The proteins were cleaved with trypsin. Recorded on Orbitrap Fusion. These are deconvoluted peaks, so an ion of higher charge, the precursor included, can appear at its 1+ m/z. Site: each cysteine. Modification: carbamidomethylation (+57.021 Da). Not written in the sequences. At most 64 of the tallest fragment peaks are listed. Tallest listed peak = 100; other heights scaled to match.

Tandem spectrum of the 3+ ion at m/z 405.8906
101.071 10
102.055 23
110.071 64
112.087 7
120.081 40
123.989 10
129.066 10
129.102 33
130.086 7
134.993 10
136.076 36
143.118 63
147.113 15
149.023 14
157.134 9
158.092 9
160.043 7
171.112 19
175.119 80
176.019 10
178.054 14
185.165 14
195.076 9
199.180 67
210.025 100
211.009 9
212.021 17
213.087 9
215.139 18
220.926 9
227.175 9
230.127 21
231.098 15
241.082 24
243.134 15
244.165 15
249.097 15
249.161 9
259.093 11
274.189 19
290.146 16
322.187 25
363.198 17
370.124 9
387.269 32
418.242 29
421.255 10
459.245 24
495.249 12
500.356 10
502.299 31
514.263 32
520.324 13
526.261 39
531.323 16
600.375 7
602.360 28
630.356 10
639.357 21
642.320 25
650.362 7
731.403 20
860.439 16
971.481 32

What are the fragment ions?
imm. E (102.055); imm. R-NH3 (112.087); y1-NH3 (158.092); y1 (175.119); a2 (199.180); b2 (227.175); y2 (290.146); y3 (418.242); y8^2 (495.249); y4 (531.323); y5 (602.360); y6 (731.403); y7 (860.439); y8-H2O (971.481)

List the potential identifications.
LIEEEALKDR [0.99]

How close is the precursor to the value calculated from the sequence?
Theoretical m/z = 405.8908, thus error = -0.6 ppm.

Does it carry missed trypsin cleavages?
Number missed: 1, directly after K8.